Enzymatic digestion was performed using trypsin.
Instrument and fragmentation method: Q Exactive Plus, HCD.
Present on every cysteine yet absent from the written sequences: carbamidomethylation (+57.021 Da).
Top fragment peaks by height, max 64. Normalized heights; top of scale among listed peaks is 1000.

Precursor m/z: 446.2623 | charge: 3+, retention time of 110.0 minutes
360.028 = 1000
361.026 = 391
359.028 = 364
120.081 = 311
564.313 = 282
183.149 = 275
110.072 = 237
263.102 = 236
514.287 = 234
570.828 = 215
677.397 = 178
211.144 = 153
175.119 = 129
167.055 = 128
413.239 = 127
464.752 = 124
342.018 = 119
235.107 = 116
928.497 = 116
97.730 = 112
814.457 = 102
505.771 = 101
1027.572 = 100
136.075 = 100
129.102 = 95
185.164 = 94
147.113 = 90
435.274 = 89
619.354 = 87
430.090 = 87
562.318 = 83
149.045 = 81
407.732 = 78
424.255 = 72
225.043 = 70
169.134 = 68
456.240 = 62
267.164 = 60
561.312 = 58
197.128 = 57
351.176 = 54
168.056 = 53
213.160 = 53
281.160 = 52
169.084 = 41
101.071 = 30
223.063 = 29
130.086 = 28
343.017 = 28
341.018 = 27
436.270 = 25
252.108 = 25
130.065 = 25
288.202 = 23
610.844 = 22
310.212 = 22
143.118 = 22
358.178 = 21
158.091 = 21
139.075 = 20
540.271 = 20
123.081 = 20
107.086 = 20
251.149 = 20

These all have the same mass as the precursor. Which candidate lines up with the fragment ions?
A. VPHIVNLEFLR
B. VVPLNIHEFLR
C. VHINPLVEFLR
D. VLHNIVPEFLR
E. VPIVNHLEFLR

Answer: E

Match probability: 99%
Identified fragments:
110.072 → H immonium
120.081 → F immonium
158.091 → y1-NH3+
169.134 → a2+
175.119 → y1+
197.128 → b2+
288.202 → y2+
310.212 → b3+
351.176 → int. VNH
407.732 → y6++
413.239 → y10+++
424.255 → int. PIVN
435.274 → y3+
456.240 → y7-NH3++
464.752 → y7++
505.771 → y8-NH3++
514.287 → y8++
561.312 → int. PIVNH
562.318 → y9-NH3++
564.313 → y4+
570.828 → y9++
610.844 → y10-NH3++
619.354 → y10++
677.397 → y5+
814.457 → y6+
928.497 → y7+
1027.572 → y8+